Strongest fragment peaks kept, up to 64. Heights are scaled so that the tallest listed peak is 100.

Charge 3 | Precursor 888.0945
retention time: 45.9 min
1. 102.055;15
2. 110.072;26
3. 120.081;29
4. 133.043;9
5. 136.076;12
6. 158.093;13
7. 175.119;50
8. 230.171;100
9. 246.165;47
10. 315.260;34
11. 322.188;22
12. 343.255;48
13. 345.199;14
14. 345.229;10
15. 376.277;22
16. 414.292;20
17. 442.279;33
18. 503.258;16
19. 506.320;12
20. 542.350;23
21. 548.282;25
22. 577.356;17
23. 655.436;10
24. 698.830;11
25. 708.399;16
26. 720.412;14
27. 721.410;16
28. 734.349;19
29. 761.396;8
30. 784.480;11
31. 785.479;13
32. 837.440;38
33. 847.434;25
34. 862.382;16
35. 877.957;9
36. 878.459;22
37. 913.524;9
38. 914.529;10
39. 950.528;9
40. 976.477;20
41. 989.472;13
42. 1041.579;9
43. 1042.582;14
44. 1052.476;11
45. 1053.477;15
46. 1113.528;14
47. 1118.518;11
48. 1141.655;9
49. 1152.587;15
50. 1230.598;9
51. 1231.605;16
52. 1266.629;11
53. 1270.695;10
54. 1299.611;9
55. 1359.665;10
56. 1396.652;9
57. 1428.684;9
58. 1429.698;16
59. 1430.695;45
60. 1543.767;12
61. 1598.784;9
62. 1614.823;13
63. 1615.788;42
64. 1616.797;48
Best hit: (tmt)-IYAMEISDNPGEHELGEPEFR
Confidence: 0.99
Mods: a TMT 6/10/11-plex tag on the N-terminus | Chemical formula: C114[13C]4H177N28[15N]O39S | Explained intensity: 48% | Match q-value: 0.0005 | Taxon: Homo sapiens | Measured neutral mass: 2661.262 Da
Fragment ions: whole tag 230.171 | y1 175.119 | b1 343.255 | b5 837.440 | a1 315.260 | F immonium 120.081 | H immonium 110.072 | y4 548.282 | y7 847.434 | y2 322.188 | y8 976.477 | y6 734.349 | b3 577.356 | b4 708.399 | b8 1152.587 | E immonium 102.055 | y9 1113.528 | y1-NH3 158.093 | Y immonium 136.076 | b2 506.320 | b9 1266.629 | y12++ 698.830 | b6 950.528 | y11 1299.611 | y12 1396.652

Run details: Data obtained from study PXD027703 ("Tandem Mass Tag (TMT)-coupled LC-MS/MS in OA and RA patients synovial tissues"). The material is from Homo sapiens. Sample conditions: run type: fraction series; material: synovial tissue; mixed groups: rheumatoid arthritis pools and osteoarthritis pools; extract: high pH reversed-phase peptide fraction. The proteins underwent trypsin digestion. Mass spectrometer Q Exactive, fragmentation HCD.